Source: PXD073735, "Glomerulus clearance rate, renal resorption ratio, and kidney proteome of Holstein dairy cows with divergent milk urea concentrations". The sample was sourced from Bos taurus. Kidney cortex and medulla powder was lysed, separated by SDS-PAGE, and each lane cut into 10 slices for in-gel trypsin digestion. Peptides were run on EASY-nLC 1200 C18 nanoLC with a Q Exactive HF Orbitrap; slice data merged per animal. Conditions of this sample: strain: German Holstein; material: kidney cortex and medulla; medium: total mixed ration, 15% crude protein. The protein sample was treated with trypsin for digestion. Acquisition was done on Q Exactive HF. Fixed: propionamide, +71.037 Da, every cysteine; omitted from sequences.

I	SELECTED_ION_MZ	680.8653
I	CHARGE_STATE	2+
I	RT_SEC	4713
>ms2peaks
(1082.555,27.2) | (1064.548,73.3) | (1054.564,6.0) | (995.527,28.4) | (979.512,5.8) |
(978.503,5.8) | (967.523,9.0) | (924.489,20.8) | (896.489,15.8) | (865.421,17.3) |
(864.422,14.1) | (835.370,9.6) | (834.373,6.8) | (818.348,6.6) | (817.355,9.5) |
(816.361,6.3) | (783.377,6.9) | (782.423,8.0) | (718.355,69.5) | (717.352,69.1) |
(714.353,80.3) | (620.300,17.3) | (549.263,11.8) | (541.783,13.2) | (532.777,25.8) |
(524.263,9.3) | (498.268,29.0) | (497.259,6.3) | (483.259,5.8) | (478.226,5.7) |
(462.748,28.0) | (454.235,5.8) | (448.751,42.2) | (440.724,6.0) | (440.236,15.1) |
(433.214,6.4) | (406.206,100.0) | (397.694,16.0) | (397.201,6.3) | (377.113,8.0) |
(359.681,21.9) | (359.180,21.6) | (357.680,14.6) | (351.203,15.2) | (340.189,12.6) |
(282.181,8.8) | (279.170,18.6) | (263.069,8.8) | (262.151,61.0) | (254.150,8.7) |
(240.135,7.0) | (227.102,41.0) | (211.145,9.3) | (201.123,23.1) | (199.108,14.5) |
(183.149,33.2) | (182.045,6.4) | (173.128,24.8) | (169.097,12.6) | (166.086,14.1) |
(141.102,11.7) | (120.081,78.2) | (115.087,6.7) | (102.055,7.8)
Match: GRPTSTNPIASIF (99%)
Modified residues: none; Formula: C60H97N17O19; Monoisotopic mass: 1359.7147 Da; Mass error: +1.0 ppm; Intensity explained: 54%; Bonds covered: 6 of 12; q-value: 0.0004; Protein match: Isocitrate dehydrogenase [NADP], mitochondrial (IDH2, Q04467); Location: 361-373; Organism: Bos taurus; Precursor neutral mass: 1359.716 Da; Specificity: one end was not made by the enzyme
Peaks accounted for: 120.081 is Imm-F, 166.086 is y1, 173.128 is int SI-CO, 183.149 is int PI-CO, 199.108 is int PT, 201.123 is int SI, 211.145 is int PI, 279.170 is y2, 282.181 is int PIA, 357.680 is b7++, 397.201 is b8-H2O++, 397.694 is b8-NH3++, 406.206 is b8++, 454.235 is b9-NH3++, 462.748 is b9++, 498.268 is b10++, 532.777 is b11-H2O++, 541.783 is b11++, 714.353 is b7, 896.489 is a9, 924.489 is b9, 978.503 is b10-NH3, 979.512 is b10-NH3 isotope, 995.527 is b10, 1054.564 is a11, 1064.548 is b11-H2O, 1082.555 is b11